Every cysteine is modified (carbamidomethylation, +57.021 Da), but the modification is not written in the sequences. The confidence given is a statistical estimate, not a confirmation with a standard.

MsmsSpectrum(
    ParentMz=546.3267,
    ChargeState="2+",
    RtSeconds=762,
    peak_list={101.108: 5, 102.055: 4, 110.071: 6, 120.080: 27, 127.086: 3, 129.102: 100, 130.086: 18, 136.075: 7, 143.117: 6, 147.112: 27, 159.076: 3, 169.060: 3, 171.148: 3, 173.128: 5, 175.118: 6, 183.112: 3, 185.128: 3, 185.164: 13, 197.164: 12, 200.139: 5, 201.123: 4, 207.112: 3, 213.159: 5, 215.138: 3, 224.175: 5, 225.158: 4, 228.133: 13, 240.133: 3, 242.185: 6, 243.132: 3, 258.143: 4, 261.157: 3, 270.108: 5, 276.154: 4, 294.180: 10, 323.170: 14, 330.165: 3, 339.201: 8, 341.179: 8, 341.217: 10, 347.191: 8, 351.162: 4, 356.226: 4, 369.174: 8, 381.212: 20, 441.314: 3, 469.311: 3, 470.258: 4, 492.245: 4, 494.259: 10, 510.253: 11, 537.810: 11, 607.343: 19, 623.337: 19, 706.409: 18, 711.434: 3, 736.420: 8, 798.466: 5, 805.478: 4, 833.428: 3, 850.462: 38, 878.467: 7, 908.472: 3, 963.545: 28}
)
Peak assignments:
101.108 → a1
102.055 → immonium E
120.080 → immonium F
129.102 → y1-H2O
130.086 → y1-NH3
147.112 → y1
200.139 → int. LN-CO
215.138 → int. LE-CO
224.175 → b2-H2O
225.158 → b2-NH3
228.133 → int. LN
242.185 → b2
243.132 → int. LE
294.180 → y2
330.165 → int. LES
339.201 → b3-NH3
341.217 → int. LNI
356.226 → b3
381.212 → y3
441.314 → a4
469.311 → b4
470.258 → int. NILE
492.245 → y4-H2O
510.253 → y4
537.810 → precursor-NH3++
623.337 → y5
711.434 → b6
736.420 → y6
798.466 → b7
833.428 → y7-NH3
850.462 → y7
963.545 → y8
Sequences that fit:
1) KLNILESFK (99%)
Modified residues: none | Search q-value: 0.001 | Source protein: Protein disulfide-isomerase 1 (pdi1, Q86IA3) | Protein's organism: Dictyostelium discoideum | Order not shown by the fragments: none

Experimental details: The study covers Dictyostelium discoideum and Salmonella enterica subsp. enterica serovar Typhimurium str. 14028S. Conditions of this sample: fraction: gel slice 6. Enzyme: trypsin. Setup: Q Exactive, HCD.